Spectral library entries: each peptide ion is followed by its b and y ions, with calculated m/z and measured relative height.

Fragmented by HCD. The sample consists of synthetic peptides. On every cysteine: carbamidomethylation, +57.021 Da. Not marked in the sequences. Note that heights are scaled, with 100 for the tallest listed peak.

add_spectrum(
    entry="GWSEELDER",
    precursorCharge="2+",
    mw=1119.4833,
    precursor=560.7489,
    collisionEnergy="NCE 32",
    ms2=[(877.390, 100, "y7"), (244.108, 52, "b2"), (304.162, 46, "y2"), (661.315, 26, "y5"), (790.358, 22, "y6"), (532.273, 18, "y4"), (419.188, 12, "y3"), (175.119, 11, "y1"), (331.140, 4, "b3")]
)

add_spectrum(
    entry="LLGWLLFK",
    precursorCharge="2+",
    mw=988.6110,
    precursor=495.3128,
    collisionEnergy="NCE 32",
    ms2=[(763.450, 100, "y6"), (876.534, 27, "y7"), (294.181, 23, "y2"), (227.175, 22, "b2"), (407.265, 18, "y3"), (470.276, 16, "b4"), (520.349, 12, "y4"), (147.113, 6, "y1"), (706.429, 6, "y5"), (284.197, 3, "b3"), (583.360, 2, "b5"), (438.771, 1, "y7²⁺")]
)

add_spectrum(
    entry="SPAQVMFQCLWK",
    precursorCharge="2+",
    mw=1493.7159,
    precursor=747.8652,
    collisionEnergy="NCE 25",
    ms2=[(1012.474, 100, "y7"), (1111.543, 65, "y8"), (384.188, 39, "b4"), (483.256, 39, "b5"), (881.434, 39, "y6"), (1239.601, 27, "y9"), (185.092, 24, "b2"), (147.113, 22, "y1"), (256.129, 20, "b3"), (704.349, 19, "y11²⁺"), (734.365, 19, "y5"), (606.307, 18, "y4"), (1310.638, 15, "y10"), (614.297, 14, "b6"), (333.192, 12, "y2"), (761.365, 12, "b7")]
)

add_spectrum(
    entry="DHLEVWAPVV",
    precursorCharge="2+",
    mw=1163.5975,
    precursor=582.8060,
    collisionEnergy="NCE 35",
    ms2=[(851.405, 100, "b7"), (314.207, 49, "y3"), (594.288, 43, "b5"), (495.220, 33, "b4"), (780.367, 29, "b6"), (253.093, 18, "b2"), (366.177, 16, "b3"), (118.086, 9, "y1"), (217.155, 8, "y2"), (426.206, 7, "b7²⁺"), (390.687, 6, "b6²⁺"), (385.245, 5, "y4"), (474.732, 3, "b8²⁺"), (948.457, 2, "b8"), (1047.526, 1, "b9")]
)

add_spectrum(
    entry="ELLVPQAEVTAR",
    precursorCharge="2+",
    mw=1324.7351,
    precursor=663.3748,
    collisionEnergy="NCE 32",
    ms2=[(871.463, 100, "y8"), (243.134, 42, "b2"), (356.218, 33, "b3"), (436.235, 23, "y8²⁺"), (970.532, 7, "y9"), (646.352, 6, "y6"), (1083.616, 4, "y10"), (446.272, 3, "y4"), (455.286, 3, "b4"), (774.410, 3, "y7"), (175.119, 2, "y1"), (485.769, 2, "y9²⁺"), (575.315, 2, "y5"), (347.204, 1, "y3")]
)

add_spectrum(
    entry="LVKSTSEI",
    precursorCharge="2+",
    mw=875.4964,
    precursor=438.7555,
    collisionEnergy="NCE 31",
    ms2=[(664.351, 100, "y6"), (132.102, 94, "y1"), (745.409, 28, "b7"), (763.420, 28, "y7"), (213.160, 19, "b2"), (616.366, 13, "b6"), (428.287, 6, "b4"), (261.145, 5, "y2"), (341.255, 4, "b3"), (536.256, 4, "y5")]
)

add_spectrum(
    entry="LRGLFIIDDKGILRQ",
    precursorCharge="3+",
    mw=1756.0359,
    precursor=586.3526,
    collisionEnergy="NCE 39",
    ms2=[(586.367, 100, "y5"), (587.366, 90, "b5"), (700.450, 50, "b6"), (714.462, 26, "y6"), (944.516, 26, "y8"), (928.561, 21, "b8"), (440.298, 18, "b4"), (416.262, 16, "y3"), (829.489, 15, "y7"), (1043.588, 12, "b9"), (529.346, 11, "y4"), (1057.600, 8, "y9"), (357.735, 7, "y6²⁺"), (270.192, 6, "b2"), (813.535, 6, "b7"), (303.178, 5, "y2"), (415.248, 5, "y7²⁺"), (147.076, 4, "y1"), (472.762, 4, "y8²⁺"), (614.856, 4, "b11²⁺"), (327.214, 3, "b3")]
)

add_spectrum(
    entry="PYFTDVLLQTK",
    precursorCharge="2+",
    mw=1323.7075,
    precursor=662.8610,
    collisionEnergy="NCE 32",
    ms2=[(1064.599, 100, "y9"), (261.123, 92, "b2"), (917.530, 56, "y8"), (1227.662, 41, "y10"), (489.303, 34, "y4"), (602.387, 26, "y5"), (816.483, 24, "y7"), (376.219, 22, "y3"), (701.456, 22, "y6"), (248.160, 20, "y2"), (408.192, 17, "b3"), (624.266, 15, "b5"), (836.419, 10, "b7"), (723.335, 7, "b6"), (509.239, 6, "b4"), (147.113, 5, "y1"), (949.503, 3, "b8")]
)

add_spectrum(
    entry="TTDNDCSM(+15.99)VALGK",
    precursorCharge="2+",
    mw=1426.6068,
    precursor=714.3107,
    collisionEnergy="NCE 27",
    ms2=[(204.134, 100, "y2"), (388.255, 53, "y4"), (317.218, 48, "y3"), (203.103, 40, "b2"), (1225.519, 36, "y11"), (881.422, 25, "y8"), (721.391, 24, "y7"), (996.449, 19, "y9"), (1110.492, 16, "y10"), (487.324, 15, "y5"), (547.199, 14, "b5"), (318.130, 10, "b3"), (147.113, 9, "y1"), (613.263, 9, "y11²⁺"), (663.787, 9, "y12²⁺"), (634.359, 8, "y6"), (432.173, 7, "b4"), (555.750, 5, "y10²⁺"), (1224.487, 4, "b11"), (1040.366, 3, "b9"), (498.728, 2, "y9²⁺"), (707.230, 2, "b6"), (794.262, 2, "b7"), (941.298, 2, "b8"), (441.215, 1, "y8²⁺"), (1326.566, 1, "y12")]
)